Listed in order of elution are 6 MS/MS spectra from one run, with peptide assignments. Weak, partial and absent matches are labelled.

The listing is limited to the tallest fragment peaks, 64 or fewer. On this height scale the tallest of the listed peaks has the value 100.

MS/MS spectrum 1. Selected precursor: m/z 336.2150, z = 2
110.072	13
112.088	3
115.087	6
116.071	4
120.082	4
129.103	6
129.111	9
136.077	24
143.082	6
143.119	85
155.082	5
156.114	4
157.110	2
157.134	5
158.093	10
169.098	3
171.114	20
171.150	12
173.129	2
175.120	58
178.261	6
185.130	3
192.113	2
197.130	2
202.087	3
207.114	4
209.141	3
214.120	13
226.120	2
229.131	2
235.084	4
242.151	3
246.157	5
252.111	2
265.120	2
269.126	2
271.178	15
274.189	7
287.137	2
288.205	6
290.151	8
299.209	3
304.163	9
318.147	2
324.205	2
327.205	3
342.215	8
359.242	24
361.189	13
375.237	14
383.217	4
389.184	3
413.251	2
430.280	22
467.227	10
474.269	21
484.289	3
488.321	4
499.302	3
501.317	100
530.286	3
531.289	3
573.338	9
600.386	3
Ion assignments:
y5	501.317
a2	143.119
y1	175.120
y3	359.242
y4	430.280
b2	171.114
y2-NH3	271.178
internal-AAA	214.120
y1-NH3	158.093
y3-NH3	342.215
internal-AA-CO	115.087
internal-AA	143.082
y2	288.205
internal-AL-CO	157.134
internal-AL	185.130
y5-NH3	484.289
b3	242.151
y6	600.386
internal-AAAL	327.205
Imm-R-NH3	112.088
y4-NH3	413.251
y1-H2O	157.110
Proposed peptides:
* AVAAALR (90%)
Formula: C29H54N10O8 | Backbone bonds with an ion: 6 of 6

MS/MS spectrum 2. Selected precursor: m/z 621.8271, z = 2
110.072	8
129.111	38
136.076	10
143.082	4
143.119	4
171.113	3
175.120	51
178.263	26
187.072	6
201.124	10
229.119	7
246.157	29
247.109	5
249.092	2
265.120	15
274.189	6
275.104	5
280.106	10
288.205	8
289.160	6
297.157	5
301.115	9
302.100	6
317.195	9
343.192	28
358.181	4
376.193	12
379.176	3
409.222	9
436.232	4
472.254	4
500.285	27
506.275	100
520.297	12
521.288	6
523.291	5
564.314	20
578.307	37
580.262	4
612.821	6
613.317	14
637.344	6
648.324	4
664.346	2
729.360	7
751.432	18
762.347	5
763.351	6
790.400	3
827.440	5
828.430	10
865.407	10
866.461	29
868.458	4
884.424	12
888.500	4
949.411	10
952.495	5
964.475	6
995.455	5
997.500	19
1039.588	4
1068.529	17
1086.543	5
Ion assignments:
y1	175.120
y2	246.157
y6 2+	343.192
y10 2+	564.314
b9	997.500
b10	1068.529
prec-NH3 2+	613.317
y8-NH3	884.424
a2	201.124
b2	229.119
prec-H2O 2+	612.821
y4	472.254
b8	868.458
Proposed peptides:
* DLLTDGRPEAR (85%)
Formula: C51H87N17O19 | Backbone bonds with an ion: 7 of 10

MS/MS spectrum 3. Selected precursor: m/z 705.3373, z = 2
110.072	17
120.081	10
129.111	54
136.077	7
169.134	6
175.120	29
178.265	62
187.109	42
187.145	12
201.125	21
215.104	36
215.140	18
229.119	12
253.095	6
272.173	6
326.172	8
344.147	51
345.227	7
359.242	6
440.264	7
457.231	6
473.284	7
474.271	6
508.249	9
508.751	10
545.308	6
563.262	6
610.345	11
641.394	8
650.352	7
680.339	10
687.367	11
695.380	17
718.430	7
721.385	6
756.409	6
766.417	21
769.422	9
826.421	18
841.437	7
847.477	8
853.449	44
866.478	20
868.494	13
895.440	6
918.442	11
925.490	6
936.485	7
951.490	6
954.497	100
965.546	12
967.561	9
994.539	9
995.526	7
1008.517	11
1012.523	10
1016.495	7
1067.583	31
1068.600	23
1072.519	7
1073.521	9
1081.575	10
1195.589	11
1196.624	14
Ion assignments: nothing assigned
Proposed peptides: no peptide assigned

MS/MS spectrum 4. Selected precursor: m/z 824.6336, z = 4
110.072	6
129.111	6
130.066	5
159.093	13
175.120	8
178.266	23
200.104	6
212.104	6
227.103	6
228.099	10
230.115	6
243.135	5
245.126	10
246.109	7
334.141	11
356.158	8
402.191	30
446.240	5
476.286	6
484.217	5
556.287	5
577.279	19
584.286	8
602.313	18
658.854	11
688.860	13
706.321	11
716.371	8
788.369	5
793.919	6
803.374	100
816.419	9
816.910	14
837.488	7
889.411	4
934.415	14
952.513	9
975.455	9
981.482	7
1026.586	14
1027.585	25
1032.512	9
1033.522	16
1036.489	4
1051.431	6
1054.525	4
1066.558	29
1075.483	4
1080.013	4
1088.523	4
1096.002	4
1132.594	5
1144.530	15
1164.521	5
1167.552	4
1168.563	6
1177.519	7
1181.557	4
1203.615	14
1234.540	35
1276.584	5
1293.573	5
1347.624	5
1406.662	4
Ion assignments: nothing assigned
Proposed peptides: no reliable match
Part of the spectrum fits: FADLHNDYVVSLTR (2+), giving y1 175.120, b3 334.141, y4 476.286, b5 584.286, y7 837.488, y8 952.513, y9 1066.558, b9 1075.483, y10 1203.615

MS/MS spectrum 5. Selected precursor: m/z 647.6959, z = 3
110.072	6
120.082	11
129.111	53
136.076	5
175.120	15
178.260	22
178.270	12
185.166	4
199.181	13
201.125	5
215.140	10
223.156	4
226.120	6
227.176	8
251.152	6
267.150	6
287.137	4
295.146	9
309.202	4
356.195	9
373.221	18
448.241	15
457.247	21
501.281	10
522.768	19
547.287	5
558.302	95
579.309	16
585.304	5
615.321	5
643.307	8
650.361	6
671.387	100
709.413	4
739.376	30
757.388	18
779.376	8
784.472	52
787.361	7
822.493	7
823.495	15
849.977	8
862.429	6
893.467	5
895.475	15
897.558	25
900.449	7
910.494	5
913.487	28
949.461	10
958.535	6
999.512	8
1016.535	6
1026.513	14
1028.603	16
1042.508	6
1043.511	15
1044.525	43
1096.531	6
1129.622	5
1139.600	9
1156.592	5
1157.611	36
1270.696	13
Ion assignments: nothing assigned
Proposed peptides: no peptide assigned

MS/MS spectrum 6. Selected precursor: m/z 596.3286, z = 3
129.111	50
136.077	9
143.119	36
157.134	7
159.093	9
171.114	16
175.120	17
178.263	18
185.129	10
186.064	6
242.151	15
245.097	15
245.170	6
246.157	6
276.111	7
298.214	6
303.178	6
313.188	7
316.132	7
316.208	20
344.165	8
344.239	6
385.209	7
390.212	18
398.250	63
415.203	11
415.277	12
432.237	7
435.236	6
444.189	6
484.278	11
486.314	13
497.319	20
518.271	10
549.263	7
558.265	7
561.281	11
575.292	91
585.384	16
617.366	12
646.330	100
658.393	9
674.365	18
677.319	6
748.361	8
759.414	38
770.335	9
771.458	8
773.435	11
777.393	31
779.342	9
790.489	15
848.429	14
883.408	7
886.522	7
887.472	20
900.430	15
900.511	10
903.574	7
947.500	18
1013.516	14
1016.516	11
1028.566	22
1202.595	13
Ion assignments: nothing assigned
Proposed peptides: no peptide assigned

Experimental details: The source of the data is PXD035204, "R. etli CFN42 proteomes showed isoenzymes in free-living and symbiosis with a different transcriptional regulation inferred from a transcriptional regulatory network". Sample from Rhizobium etli CFN 42. Sample conditions: strain: CFN42; material: bacteroids from root nodules; setting: symbiosis with Phaseolus vulgaris; time: 18 days post-inoculation. The peptides result from digestion with trypsin. Recorded with HCD fragmentation (instrument: LTQ).